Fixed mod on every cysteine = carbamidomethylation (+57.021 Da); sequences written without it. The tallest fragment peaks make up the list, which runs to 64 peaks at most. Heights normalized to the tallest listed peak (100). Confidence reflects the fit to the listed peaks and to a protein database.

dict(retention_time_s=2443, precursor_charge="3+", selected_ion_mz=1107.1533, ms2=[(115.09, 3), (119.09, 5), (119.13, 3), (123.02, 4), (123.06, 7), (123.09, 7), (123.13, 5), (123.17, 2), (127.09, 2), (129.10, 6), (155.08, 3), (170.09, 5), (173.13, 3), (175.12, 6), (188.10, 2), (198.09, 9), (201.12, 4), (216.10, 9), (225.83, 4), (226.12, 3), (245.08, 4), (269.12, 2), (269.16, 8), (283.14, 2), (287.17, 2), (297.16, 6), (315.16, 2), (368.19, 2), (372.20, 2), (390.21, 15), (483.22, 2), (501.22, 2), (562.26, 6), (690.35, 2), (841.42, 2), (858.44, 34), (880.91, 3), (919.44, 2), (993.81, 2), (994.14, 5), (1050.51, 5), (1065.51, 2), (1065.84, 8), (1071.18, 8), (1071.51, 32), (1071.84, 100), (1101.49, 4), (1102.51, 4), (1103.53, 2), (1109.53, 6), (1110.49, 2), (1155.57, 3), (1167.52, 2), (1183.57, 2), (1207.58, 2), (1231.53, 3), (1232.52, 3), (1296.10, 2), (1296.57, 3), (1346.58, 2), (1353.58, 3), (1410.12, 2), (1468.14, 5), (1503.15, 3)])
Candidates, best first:
#1 GGTVADLDEQDEETVTAGGKEDEDPAKGDQSR | 0.90
Calculated monoisotopic mass: 3318.4608 Da; Explained intensity: 30%; Bonds covered: 13 of 31; Source protein: SWI/SNF complex subunit SMARCC1 (SMARCC1, Q92922); Measured neutral mass: 3318.438 Da
Peaks accounted for: y8 858.44; y3 390.21; b3 216.10; b3-H2O 198.09; y5 562.26; y1 175.12; b4-H2O 297.16; y10 1102.51; y25++ 1353.58; y28++ 1503.15; y17++ 880.91; b24++ 1231.53; b6-H2O 483.22; b4 315.16; b5-H2O 368.19; y22++ 1167.52; y6 690.35; y8-NH3 841.42; y26++ 1410.12; y12 1346.58; y3-H2O 372.20; a4 287.17; a3 188.10

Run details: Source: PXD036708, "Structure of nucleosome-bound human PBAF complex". Organism(s): Homo sapiens. Sample conditions: strain: Expi293F; material: purified recombinant PBAF complex bound to acetylated nucleosome; treatment: DSS cross-linking with ADP-BeF3. Digestion of the proteins employed trypsin. Fragmentation: HCD; instrument: Q Exactive.